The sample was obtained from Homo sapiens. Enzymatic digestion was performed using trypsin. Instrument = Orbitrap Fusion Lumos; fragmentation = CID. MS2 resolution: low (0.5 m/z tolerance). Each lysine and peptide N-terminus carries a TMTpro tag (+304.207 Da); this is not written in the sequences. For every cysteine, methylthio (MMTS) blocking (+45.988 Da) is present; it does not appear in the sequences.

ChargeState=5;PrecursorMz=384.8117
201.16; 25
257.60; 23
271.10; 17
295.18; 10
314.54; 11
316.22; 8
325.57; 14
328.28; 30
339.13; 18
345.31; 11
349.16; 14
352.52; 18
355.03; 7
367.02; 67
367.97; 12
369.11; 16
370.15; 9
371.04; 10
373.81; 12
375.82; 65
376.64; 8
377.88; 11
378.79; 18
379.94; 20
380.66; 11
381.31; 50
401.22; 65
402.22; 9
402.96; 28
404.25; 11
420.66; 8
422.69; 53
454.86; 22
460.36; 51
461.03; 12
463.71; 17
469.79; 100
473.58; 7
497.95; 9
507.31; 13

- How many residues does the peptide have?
  14 residues long.

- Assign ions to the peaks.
  401.22 (y3) | 375.82 (y6++) | 422.69 (y11+++) | 404.25 (b1) | 473.58 (b6++) | 469.79 (b10+++) | 381.31 (precursor-H2O^5) | 402.22 (y3 isotope)

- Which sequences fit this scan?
  1) VHNPGHSHVHLPER (prob. 0.95)

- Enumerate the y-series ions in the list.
  y3, y6 and y11.

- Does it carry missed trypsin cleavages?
  None were missed.

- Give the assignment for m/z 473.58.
  m/z: 473.58 | Ion: b6++ | Description: the first 6 residues (VHNPGH), charge 2+